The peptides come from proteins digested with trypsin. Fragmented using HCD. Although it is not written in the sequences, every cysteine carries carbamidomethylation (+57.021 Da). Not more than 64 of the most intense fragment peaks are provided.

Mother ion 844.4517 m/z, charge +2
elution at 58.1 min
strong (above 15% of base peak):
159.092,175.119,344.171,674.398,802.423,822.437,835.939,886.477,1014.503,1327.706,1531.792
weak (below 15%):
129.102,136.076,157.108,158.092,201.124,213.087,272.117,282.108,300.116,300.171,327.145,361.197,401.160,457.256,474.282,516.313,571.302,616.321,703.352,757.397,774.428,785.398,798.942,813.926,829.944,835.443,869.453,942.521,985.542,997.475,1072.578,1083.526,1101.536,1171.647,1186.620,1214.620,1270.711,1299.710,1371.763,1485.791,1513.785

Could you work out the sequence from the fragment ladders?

The precursor appears at m/z 844.4517 with charge 2+; its neutral mass is 1686.889 Da.

Here is the y series, read from the C-terminus and starting from water plus a proton (19.018):
y1 175.119: +156.101 = R
y2 361.197: +186.078 = W
y3 474.282: +113.085 = L/I
y5 674.398: +200.116 = a gap consistent with L/I + S, or T + V
y7 886.477: +212.079 = a gap consistent with D + P
y8 985.542: +99.065 = V
y9 1072.578: +87.036 = S
y10 1171.647: +99.069 = V
y11 1270.711: +99.064 = V
y12 1371.763: +101.052 = T
y13 1531.792: +160.029 = C(+57.02)
MH+ minus the last y ion: 156.10 = R

b series, N-terminal residue first, counted from a proton (1.007):
b? 616.321: +615.314 = an unread stretch
b? 703.352: +87.031 = S
b? 802.423: +99.071 = V
b? 1014.503: +212.080 = a gap consistent with D + P
b? 1101.536: +87.033 = S
b? 1214.620: +113.084 = L/I
b? 1327.706: +113.086 = L/I
b? 1513.785: +186.079 = W
Last b ion to whole peptide (MH+, less water): 156.10 = R

Result: RCTVVSV<212.080>SLLWR, incomplete where a mass is shown. Read L as L or I.

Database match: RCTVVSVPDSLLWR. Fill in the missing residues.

Gap 212.080 -> PD (212.080)
The peptide's calculated mass is 1686.888 Da.

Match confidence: secure
Peak assignments: {"y1": 175.119, "y2": 361.197, "y3": 474.282, "y5": 674.398, "y7": 886.477, "y8": 985.542, "y9": 1072.578, "y10": 1171.647, "y11": 1270.711, "y12": 1371.763, "y13": 1531.792, "b5": 616.321, "b6": 703.352, "b7": 802.423, "b9": 1014.503, "b10": 1101.536, "b11": 1214.620, "b12": 1327.706, "b13": 1513.785, "b13++": 757.397, "y1-H2O": 157.108, "y1-NH3": 158.092, "y2-NH3": 344.171, "y3-NH3": 457.256, "y7-NH3": 869.453, "b2-NH3": 300.116, "b3-NH3": 401.160, "b7-NH3": 785.398, "b9-NH3": 997.475, "b10-H2O": 1083.526, "a7": 774.428, "a11": 1186.620, "a12": 1299.710, "a13": 1485.791, "parent-H2O++": 835.443, "parent-NH3++": 835.939, "int(TV)": 201.124, "int(PD)": 213.087, "int(LW)": 300.171, "imm W": 159.092}